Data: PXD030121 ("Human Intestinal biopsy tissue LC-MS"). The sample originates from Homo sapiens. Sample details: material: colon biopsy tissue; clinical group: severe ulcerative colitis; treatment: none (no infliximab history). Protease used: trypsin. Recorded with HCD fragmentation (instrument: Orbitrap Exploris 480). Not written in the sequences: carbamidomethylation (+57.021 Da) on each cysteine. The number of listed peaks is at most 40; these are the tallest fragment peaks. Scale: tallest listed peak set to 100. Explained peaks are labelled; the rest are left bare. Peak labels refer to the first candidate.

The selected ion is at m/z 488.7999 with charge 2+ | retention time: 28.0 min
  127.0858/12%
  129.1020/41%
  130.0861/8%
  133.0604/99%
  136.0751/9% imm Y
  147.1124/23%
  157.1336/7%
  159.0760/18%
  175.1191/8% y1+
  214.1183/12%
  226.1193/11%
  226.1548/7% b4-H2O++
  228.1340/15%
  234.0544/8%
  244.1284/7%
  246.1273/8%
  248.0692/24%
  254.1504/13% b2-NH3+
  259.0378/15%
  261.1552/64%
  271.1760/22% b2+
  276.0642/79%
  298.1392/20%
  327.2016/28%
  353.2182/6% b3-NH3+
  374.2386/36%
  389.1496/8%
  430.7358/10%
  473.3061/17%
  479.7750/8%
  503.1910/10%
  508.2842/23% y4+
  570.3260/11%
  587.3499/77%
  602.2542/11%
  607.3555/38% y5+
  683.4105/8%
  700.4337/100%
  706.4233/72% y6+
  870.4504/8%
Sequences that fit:
1. VK[Carbamyl]VVYVAR [0.80]
2. [Carbamyl]-VKVVYVAR [0.05]
These differ only in where the modification sits.
Observed mass: 975.585 Da